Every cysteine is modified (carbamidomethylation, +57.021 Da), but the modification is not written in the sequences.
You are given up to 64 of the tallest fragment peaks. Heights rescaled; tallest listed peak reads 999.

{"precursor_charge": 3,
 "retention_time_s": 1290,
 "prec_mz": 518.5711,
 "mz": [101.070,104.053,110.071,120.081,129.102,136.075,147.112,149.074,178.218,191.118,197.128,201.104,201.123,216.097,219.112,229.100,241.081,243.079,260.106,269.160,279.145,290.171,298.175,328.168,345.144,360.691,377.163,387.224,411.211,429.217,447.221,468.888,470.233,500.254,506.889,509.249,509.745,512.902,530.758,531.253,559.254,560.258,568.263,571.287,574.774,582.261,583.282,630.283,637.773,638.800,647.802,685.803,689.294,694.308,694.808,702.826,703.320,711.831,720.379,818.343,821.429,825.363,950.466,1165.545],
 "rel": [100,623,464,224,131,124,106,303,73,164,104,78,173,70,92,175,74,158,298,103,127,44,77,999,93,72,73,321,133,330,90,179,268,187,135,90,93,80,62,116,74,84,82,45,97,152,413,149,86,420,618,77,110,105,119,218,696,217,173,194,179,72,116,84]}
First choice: MQESQETHISNHL
Assignment confidence: very high, 99%
Calculated mass: 1552.6940 Da; Residues the ladder does not order: M1-Q2, S4-Q5, H8-I9, S10-N11, H12-L13
Ion assignments: 104.053 imm. M, 647.802 y11^2, 110.071 imm. H, 638.800 y11-H2O^2, 583.282 y10^2, 260.106 b2, 470.233 y4, 821.429 y7, 201.123 IS internal, 720.379 y6, 243.079 b2-NH3, 411.211 y7^2, 531.253 y9-NH3^2, 950.466 y8, 269.160 y2, 101.070 imm. Q, 574.774 y10-NH3^2, 345.144 QES internal, 1165.545 y10, 512.902 precursor-NH3^3, 360.691 y6^2, 216.097 SQ internal, 530.758 y9-H2O^2

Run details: Experimental condition: run type: standard; material: synthetic tryptic peptide pool. Spectra were acquired by HCD fragmentation; the instrument was Orbitrap Fusion ETD. The sample consists of synthetic peptides.